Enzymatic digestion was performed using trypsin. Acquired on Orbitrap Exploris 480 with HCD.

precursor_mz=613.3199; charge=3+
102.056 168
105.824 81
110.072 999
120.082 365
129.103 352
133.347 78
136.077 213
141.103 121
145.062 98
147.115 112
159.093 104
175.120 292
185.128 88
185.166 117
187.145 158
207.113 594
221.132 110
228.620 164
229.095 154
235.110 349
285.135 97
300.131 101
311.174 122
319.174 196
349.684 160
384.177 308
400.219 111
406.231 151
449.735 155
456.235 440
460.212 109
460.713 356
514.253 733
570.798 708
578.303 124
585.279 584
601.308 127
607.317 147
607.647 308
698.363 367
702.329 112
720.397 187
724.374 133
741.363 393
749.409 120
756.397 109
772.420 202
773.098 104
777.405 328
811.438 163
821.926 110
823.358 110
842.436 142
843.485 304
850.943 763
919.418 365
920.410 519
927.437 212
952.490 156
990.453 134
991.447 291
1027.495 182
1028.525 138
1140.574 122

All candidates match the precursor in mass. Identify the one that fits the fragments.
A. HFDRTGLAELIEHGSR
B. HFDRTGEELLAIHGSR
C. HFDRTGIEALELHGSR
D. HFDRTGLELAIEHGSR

Result: A, HFDRTGLAELIEHGSR.

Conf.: very strong, 99%
Assigned peaks: 102.056 is immonium E; 110.072 is immonium H; 120.082 is immonium F; 145.062 is GS internal; 175.120 is y1; 185.128 is LA internal; 228.620 is y4^2; 285.135 is b2; 319.174 is y3; 349.684 is y6^2; 406.231 is y7^2; 449.735 is b8^2; 456.235 is y4; 514.253 is b9^2; 570.798 is b10^2; 585.279 is y5; 607.317 is precursor-18^3; 607.647 is precursor-17^3; 698.363 is y6; 777.405 is y14^2; 811.438 is y7; 842.436 is y15-17^2; 850.943 is y15^2; 1027.495 is b9; 1140.574 is b10